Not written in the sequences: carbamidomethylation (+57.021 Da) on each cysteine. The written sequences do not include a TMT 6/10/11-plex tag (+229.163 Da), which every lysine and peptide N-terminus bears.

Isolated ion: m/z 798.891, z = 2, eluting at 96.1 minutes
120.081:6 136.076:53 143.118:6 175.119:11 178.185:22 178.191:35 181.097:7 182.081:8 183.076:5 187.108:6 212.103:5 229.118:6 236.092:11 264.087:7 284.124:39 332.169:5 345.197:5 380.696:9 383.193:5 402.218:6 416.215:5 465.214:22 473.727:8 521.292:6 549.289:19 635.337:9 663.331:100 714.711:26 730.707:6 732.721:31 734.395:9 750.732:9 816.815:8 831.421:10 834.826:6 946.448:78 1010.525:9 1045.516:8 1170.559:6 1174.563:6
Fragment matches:
| m/z | ion |
|---|---|
| 182.081 | y1 +Y |
| 345.197 | b1 +D |
| 402.218 | b2 +G |
| 549.289 | b3 +F |
| 663.331 | b4 +N |
| 831.421 | b6 +PA |
| 946.448 | b7 +D |
| 1045.516 | b8 +V |
| 1174.563 | b9 +E |
| 521.292 | a3 |
| 635.337 | a4 |
| 212.103 | int. NP |
| 229.118 | int. VE |
| 284.124 | int. PAD |
| 383.193 | int. PADV |
| 120.081 | immonium F |
| 136.076 | immonium Y |
First choice: DGFNPADVEAGLY (almost certain)
Modified residues: only the fixed ones
Elemental formula: C69[13C]4H106N15[15N]O24
Calculated mass: 1595.7670 Da
Taxon: Homo sapiens
Termini: one end was not made by the enzyme
Order not shown by the fragments: P5-A6, A10-L12

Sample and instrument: Taxon: Homo sapiens. Peptides were produced with trypsin as the protease. Measured on Q Exactive (HCD).